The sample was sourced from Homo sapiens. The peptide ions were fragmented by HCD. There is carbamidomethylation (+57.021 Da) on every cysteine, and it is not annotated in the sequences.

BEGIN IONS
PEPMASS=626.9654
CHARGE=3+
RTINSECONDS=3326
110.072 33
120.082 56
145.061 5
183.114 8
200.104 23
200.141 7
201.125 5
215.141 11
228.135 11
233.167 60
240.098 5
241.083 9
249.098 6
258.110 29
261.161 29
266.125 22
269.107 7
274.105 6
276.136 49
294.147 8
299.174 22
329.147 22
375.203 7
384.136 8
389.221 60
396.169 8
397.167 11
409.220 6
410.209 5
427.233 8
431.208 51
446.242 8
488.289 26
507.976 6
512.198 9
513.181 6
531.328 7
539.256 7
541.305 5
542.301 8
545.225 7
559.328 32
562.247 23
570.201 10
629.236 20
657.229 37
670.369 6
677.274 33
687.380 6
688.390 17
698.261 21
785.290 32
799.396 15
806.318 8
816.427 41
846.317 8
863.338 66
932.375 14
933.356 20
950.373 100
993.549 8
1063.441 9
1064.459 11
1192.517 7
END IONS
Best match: IFQVAQELSGEDMHQF (very high, 99%)
Elemental formula: C83H123N21O27S
Calculated monoisotopic mass: 1877.8618 Da
Matched intensity: 82%
Bonds covered: 13 of 15
Source protein: Translin-associated protein X (TSNAX, Q99598)
Location: 101-116
Protein's organism: Homo sapiens
Precursor neutral mass: 1877.874 Da
Residues whose order the peaks leave open: I1-F2, Q15-F16
Fragment matches: 950.373 [y8], 863.338 [y7], 233.167 [a2], 389.221 [b3], 120.082 [immonium F], 431.208 [y3], 276.136 [y2-H2O], 816.427 [b7], 110.072 [immonium H], 677.274 [y5], 559.328 [b5], 261.161 [b2], 258.110 [int(QE)], 488.289 [b4], 562.247 [y4], 200.104 [int(AQ)], 266.125 [int(HQ)], 329.147 [int(AQE)], 299.174 [int(QVA)], 933.356 [y8-NH3], 799.396 [b7-NH3], 932.375 [y8-H2O], 397.167 [int(MHQ)], 228.135 [int(QV)], 1063.441 [y9], 512.198 [int(DMHQ)], 294.147 [y2], 846.317 [y7-NH3], 806.318 [y6], 446.242 [int(FQVA)], 384.136 [int(DMH)], 183.114 [int(LS-H2O)], 427.233 [int(QVAQ)], 542.301 [b5-NH3], 1192.517 [y10], 375.203 [int(FQV)], 269.107 [int(MH)], 531.328 [a5], 200.141 [int(QV-CO)], 545.225 [y4-NH3], 513.181 [int(EDMH)], 670.369 [b6-NH3], 274.105 [int(SGE)], 687.380 [b6], 145.061 [int(SG)], 201.125 [int(LS)], 240.098 [int(QE-H2O)]